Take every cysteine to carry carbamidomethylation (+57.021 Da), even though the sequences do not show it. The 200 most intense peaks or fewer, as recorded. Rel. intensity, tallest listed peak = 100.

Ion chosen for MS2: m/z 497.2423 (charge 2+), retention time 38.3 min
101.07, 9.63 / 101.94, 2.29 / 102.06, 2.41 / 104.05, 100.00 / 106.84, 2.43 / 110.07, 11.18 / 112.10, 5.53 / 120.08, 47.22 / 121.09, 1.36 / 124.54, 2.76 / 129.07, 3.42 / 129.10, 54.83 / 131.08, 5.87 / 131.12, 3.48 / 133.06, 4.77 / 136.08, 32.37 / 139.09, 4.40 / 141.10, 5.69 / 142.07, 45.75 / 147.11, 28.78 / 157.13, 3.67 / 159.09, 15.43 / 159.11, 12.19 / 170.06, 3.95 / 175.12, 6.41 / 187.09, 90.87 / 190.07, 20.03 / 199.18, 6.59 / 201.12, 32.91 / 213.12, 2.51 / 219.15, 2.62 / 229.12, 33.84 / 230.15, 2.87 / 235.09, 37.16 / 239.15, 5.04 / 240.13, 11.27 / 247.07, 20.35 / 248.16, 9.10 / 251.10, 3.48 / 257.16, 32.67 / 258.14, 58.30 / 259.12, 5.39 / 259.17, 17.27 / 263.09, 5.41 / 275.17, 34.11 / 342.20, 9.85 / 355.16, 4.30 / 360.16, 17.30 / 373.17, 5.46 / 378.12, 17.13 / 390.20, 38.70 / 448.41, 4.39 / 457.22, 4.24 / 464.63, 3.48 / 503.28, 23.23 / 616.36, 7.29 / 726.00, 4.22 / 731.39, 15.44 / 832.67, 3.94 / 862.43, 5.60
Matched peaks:
- y1 +K, 147.11
- y2 +Q, 275.17
- y3 +D, 390.20
- y4 +I, 503.28
- y5 +I, 616.36
- y6 +D, 731.39
- y7 +M, 862.43
- b2 +MM, 263.09
- b3 +D, 378.12
- y1-H2O, 129.10
- y2-H2O, 257.16
- y2-NH3, 258.14
- y3-NH3, 373.17
- a2, 235.09
- int. DII, 342.20
- int. MDI, 360.16
- immonium Q, 101.07
- immonium M, 104.05
Sequence: MMDIIDQK [almost certain, 99%]
Modified residues: none; Chemical formula: C41H72N10O14S2; Calculated mass: 992.4671 Da; Precursor error: +3.0 ppm; Bond coverage: 7 of 7; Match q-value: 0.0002; Protein: Ribosomal subunit interface protein (TPE_1978, S5ZPA6); Observed mass: 992.470 Da; Stretches of unproven order: none

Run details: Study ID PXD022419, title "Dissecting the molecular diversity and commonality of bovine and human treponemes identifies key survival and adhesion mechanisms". Experimental condition: organism: Treponema pedis; material: cell pellet. Proteolysis: trypsin. Spectra were acquired on Q Exactive.